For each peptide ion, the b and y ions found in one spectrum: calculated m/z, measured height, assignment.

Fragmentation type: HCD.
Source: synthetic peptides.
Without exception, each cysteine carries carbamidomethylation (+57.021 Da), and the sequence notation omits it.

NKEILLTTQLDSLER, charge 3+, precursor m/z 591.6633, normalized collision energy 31
175.119 (29) y1
243.145 (11) b2
304.162 (8) y2
356.224 (13) b6++
372.188 (5) b3
406.747 (5) b7++
417.246 (8) y3
457.271 (3) b8++
481.251 (5) y8++
485.272 (24) b4
504.278 (57) y4
598.356 (49) b5
619.305 (100) y5
711.440 (36) b6
732.389 (94) y6
812.488 (10) b7
860.447 (54) y7
913.535 (5) b8
961.495 (24) y8
1041.594 (13) b9
1062.543 (13) y9

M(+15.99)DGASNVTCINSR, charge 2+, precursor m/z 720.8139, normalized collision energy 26
175.119 (2) y1
262.151 (6) y2
263.070 (26) b2
320.091 (21) b3
376.194 (22) y3
391.128 (22) b4
478.160 (6) b5
489.278 (11) y4
592.203 (6) b6
649.309 (36) y5
691.272 (20) b7
750.356 (100) y6
792.319 (2) b8
849.425 (28) y7
963.468 (35) y8
1050.500 (60) y9
1065.434 (2) b10
1121.537 (12) y10
1178.558 (19) y11
1293.585 (6) y12